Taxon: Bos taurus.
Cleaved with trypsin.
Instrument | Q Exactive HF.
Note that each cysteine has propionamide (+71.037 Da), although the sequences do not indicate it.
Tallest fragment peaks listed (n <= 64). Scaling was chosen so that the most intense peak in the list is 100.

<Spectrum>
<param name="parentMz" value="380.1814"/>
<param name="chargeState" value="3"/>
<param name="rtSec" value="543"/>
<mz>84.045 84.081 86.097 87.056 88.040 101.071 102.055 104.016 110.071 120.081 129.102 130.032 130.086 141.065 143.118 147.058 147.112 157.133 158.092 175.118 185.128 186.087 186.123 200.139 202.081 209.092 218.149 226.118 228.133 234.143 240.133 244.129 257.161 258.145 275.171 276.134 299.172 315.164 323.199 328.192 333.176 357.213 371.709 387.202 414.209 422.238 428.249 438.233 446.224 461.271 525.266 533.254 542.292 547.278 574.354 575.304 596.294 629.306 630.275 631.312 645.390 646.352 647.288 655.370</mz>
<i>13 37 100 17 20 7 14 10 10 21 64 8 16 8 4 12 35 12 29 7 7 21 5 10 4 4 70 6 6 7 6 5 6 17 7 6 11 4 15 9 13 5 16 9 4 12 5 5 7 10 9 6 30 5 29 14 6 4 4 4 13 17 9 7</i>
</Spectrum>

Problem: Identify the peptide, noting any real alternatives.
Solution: NKGNECFQK 99%

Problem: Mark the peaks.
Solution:
y1 147.112
y2 275.171
y3 422.238
b4 414.209
y1-H2O 129.102
y1-NH3 130.086
y2-H2O 257.161
y2-NH3 258.145
b2-NH3 226.118
a1 87.056
immonium E-H2O 84.045
immonium K-NH3 84.081
immonium Q 101.071
immonium E 102.055
immonium F 120.081

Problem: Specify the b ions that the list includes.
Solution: b4.

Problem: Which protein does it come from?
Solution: Stress-induced-phosphoprotein 1 (STIP1, Q3ZBZ8), residues 365 to 373; it is shared, with other genes numbering 1.

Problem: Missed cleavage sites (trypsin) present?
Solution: Yes; the enzyme missed 1, after K2.

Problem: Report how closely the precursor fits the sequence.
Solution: Calculated m/z 380.1818 implies an error of -1.2 ppm.